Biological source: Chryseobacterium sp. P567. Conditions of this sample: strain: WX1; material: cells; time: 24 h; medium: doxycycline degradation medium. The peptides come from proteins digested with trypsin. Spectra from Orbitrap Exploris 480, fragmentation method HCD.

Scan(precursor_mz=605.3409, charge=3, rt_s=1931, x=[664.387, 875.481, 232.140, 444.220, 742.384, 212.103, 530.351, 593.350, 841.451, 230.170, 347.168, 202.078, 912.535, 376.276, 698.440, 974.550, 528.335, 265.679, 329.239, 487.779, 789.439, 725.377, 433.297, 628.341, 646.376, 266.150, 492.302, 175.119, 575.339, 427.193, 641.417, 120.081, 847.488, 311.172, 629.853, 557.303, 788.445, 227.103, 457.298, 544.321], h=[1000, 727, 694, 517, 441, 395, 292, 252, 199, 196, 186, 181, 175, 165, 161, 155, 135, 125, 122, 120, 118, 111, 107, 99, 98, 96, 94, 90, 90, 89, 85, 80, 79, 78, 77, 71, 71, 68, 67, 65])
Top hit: (tmt)-VYTAPNVVNAIPNGR
Assignment confidence: 0.99
Mods: a TMT 6/10/11-plex tag on the N-terminus | Formula: C78[13C]4H133N22[15N]O23 | Precursor mass error: -2.2 ppm | Matched intensity: 51% | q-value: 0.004 | Protein: Multifunctional fusion protein (secD, A0A411DM27) | Position in protein: 400-414 | Measured neutral mass: 1813.001 Da | Order taken from the database: P5-N6, V8-N13
Assignments: y1 (175.12) | y2 (232.14) | b1 (329.24) | b2 (492.30) | b3 (593.35) | b4 (664.39) | b6 (875.48) | b7 (974.55) | b3-H2O (575.34) | b4-H2O (646.38) | a6 (847.49) | int. PN (212.10) | int. PNV (311.17) | tag ion (230.17)